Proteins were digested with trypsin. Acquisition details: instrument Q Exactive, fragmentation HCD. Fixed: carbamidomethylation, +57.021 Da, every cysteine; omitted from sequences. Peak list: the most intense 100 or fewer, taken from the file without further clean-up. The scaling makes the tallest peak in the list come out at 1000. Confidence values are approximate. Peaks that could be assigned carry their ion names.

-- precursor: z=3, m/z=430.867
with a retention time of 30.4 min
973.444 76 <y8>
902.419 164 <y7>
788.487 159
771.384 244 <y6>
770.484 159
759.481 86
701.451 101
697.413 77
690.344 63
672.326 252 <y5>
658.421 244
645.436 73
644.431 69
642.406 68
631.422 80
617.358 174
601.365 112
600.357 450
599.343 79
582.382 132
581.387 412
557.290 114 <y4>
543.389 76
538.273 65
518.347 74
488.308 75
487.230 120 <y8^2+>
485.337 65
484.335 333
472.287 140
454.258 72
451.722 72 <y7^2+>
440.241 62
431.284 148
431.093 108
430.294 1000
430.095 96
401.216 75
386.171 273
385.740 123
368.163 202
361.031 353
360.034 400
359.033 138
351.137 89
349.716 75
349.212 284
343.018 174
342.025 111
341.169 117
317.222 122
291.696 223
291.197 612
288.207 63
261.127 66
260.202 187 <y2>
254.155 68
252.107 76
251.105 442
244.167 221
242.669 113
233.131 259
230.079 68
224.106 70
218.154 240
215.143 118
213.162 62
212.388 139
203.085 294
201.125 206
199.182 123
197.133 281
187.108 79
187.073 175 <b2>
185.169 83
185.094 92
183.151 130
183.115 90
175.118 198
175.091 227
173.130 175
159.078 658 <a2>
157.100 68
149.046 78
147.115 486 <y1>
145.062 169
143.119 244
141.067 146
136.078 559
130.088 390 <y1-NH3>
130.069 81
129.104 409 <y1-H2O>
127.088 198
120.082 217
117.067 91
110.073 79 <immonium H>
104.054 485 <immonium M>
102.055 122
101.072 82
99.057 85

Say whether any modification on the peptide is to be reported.
No, there is none to report.

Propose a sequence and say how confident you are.
DAMAMVDHCLK
Certainty: 99%

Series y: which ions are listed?
y1, y2, y4, y5, y6, y7 and y8.

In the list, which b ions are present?
b2.